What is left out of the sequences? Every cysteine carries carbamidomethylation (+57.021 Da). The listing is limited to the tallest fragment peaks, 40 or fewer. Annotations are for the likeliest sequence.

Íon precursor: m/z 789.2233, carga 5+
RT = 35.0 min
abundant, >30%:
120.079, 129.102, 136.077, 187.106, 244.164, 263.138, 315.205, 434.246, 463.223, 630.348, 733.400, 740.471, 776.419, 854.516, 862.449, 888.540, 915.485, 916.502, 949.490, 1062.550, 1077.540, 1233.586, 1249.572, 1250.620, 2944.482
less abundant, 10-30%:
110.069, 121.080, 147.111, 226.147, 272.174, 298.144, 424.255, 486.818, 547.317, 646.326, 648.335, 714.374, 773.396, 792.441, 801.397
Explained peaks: {"147.111": "y1", "244.164": "y2", "315.205": "y3", "792.441": "y7", "1249.572": "y12", "740.471": "b7", "129.102": "y1-H2O", "110.069": "H immonium", "120.079": "F immonium", "136.077": "Y immonium"}
Candidate: IKSVLAQFLVDAGIRPVSIASYNHLGNNDGYNLSAPK, about even
Neutral mass: 3941.080 Da

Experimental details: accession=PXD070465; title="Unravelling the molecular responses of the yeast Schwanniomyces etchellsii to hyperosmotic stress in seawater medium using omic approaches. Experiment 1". Recorded for this sample: organism: Schwanniomyces etchellsii; strain: CECT 11406; material: yeast cells. Protease: trypsin. MS/MS acquired on TripleTOF 6600+.